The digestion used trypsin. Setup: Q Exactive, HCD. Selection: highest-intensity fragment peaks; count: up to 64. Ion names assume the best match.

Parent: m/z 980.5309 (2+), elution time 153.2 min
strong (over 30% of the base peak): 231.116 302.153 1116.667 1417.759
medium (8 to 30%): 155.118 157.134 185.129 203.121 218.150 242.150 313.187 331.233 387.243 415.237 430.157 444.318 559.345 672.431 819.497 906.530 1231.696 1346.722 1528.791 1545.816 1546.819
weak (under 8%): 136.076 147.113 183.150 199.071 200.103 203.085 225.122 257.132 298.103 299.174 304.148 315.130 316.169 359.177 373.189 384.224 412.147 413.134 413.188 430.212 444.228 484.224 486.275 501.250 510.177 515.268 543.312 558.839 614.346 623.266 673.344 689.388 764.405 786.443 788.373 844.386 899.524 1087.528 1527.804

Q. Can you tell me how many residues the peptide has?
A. It contains 18 residues.

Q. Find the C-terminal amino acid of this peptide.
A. That is lysine (K).

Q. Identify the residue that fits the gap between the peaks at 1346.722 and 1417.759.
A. The two peaks differ by 71.037; this matches alanine (A), residue mass 71.037.

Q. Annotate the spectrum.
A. {"302.153": "b(3)", "231.116": "b(2)", "1116.667": "y(10)", "1417.759": "y(13)", "203.121": "a(2)", "1346.722": "y(12)", "387.243": "a(4)", "906.530": "y(8)", "1528.791": "y(14)-NH3", "157.134": "internal-AI-CO", "313.187": "internal-AIQ", "242.150": "internal-IQ", "559.345": "y(5)", "1546.819": "y(14) M+1", "415.237": "b(4)", "1231.696": "y(11)", "1545.816": "y(14)", "444.318": "y(4)", "185.129": "internal-AI", "218.150": "y(2)", "331.233": "y(3)", "430.157": "internal-QADD", "819.497": "y(7)", "672.431": "y(6)", "147.113": "y(1)", "316.169": "internal-MAI", "444.228": "internal-MAIQ", "203.085": "internal-MA", "315.130": "internal-QAD", "764.405": "y(14)-H2O++", "200.103": "internal-QA", "384.224": "internal-AIQA", "1527.804": "y(14)-H2O", "558.839": "y(10)++", "844.386": "b(8)"}

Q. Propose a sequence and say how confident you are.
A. VMAIQADDPISFLDLLAK
Estimated probability: 99%